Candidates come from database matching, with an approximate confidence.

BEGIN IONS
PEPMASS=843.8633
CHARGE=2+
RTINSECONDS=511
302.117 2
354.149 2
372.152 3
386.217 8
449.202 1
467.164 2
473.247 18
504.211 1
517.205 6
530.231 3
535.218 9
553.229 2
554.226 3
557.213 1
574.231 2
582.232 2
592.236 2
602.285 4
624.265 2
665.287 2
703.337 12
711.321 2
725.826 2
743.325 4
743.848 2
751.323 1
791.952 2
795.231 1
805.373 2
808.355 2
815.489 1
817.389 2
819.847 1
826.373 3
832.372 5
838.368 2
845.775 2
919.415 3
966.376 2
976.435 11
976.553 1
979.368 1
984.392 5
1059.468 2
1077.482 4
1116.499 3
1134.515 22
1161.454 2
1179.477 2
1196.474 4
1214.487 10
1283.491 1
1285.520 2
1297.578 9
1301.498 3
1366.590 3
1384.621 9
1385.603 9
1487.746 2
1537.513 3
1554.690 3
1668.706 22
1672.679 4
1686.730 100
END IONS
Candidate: GGSTSYGTGSETESPRN, 99%
Precursor error: -0.5 ppm
Share of listed intensity explained: 72%
Cleavages seen: 13 of 16
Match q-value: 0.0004
Source protein: Fibrinogen alpha chain (FGA, P02671)
Fragment matches:
* 372.152 = b5-18
* 386.217 = y3
* 473.247 = y4
* 530.231 = y10-18^2
* 535.218 = b6-18
* 553.229 = b6
* 592.236 = b7-18
* 602.285 = y5
* 703.337 = y6
* 743.325 = y14^2
* 832.372 = y7
* 919.415 = y8
* 966.376 = b11-18
* 976.435 = y9
* 984.392 = b11
* 1059.468 = y10-18
* 1077.482 = y10
* 1116.499 = y11-18
* 1134.515 = y11
* 1196.474 = b13-18
* 1214.487 = b13
* 1283.491 = b14-18
* 1297.578 = y12
* 1301.498 = b14
* 1366.590 = y13-18
* 1384.621 = y13
* 1554.690 = b16
* 1686.730 = p

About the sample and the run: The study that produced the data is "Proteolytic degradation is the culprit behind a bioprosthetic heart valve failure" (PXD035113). Sample origin: Homo sapiens. The peptides result from digestion with trypsin. The experiment used maXis as its mass spectrometer.